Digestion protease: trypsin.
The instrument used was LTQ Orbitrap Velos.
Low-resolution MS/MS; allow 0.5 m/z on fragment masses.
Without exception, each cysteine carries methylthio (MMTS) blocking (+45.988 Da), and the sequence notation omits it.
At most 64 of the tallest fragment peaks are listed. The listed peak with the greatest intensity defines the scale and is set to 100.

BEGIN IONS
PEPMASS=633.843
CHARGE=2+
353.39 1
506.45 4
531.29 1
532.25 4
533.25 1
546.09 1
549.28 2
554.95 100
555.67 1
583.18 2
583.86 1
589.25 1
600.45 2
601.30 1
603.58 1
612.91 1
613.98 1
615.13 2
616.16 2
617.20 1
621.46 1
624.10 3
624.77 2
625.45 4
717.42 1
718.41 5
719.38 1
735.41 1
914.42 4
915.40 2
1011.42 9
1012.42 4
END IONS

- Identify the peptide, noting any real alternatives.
  1) TGPPPVSVSAQAR (confidence 0.99)

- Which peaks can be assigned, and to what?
  y10++ 506.45
y5 532.25
y5 iso1 533.25
b6 549.28
y11++ 554.95
y12++ 583.18
y7 718.41
y7 iso1 719.38
b8 735.41
y9 914.42
y9 iso1 915.40
y10 1011.42
y10 iso1 1012.42